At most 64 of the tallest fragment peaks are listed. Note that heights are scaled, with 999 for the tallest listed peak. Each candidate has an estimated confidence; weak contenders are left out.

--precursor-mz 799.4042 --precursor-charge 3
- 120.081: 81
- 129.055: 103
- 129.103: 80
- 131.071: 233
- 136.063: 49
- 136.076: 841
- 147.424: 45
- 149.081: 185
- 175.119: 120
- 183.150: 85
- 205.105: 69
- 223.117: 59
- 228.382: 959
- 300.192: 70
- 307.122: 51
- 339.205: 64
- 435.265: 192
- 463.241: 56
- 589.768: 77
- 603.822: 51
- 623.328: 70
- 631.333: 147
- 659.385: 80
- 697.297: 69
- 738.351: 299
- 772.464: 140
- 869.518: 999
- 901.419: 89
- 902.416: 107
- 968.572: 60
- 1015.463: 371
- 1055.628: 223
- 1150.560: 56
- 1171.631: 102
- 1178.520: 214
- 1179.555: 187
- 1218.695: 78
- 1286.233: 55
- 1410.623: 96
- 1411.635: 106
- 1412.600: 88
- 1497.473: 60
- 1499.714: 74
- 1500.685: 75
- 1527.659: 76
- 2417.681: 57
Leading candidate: [Gln->pyro-Glu]-QRQNLDYNYYSVPIQIKDR (firm)
Molecular formula: C107H162N30O33
Precursor error: -0.5 ppm
Bond coverage: 11 of 18
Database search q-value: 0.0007
Order not shown by the fragments: Q1-L5, Q15-D18
Assigned peaks:
136.076 imm Y
175.119 y1
339.205 internal PIQ
435.265 y7++
589.768 b9++
623.328 b5
659.385 y5
738.351 b6
772.464 y6
869.518 y7
901.419 b7
968.572 y8
1015.463 b8
1055.628 y9
1178.520 b9
1218.695 y10
1410.623 b11-H2O
1411.635 b11-H2O 13C
1527.659 b12

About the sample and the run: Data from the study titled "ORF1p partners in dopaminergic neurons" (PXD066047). Species in the dataset: Homo sapiens and Mus musculus. The sample: material: differentiated dopaminergic neurons. Enzyme: trypsin. Instrument used: Orbitrap Exploris 480. Fragmentation used: HCD.